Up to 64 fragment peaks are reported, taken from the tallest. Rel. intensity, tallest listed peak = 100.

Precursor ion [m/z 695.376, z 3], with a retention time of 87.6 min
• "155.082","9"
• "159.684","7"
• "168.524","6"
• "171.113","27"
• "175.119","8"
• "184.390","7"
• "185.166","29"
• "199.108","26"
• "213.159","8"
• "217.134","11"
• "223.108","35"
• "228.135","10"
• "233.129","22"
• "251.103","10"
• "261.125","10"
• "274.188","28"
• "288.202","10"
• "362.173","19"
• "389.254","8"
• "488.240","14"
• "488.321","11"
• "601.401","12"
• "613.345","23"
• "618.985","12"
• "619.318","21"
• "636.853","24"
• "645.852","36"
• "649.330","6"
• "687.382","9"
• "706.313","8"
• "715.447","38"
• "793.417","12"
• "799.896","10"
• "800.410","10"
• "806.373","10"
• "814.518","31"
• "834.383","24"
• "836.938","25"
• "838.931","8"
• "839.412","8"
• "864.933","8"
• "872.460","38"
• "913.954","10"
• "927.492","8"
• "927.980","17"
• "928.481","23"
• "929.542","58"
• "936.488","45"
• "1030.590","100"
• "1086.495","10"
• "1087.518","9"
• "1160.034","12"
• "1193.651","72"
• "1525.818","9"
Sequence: LVQASEELLREHYVELR
Probability: 90%
Formula: C92H150N26O29; Intensity explained: 21%; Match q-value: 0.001; Stretches of unproven order: L1-V2, E6-E15
Peak annotations:
* 936.49 = y15^2
* 872.46 = y14^2
* 185.17 = a2
* 836.94 = y13^2
* 928.48 = y15-NH3^2 isotope
* 927.98 = y15-NH3^2
* 793.42 = y12^2
* 288.20 = y2
* 927.49 = y15-H2O^2
* 175.12 = y1
* 213.16 = b2

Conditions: Biological source: Mus musculus. Digestion enzyme: trypsin. The mass spectrometer used was Orbitrap Exploris 480, with HCD as the fragmentation method.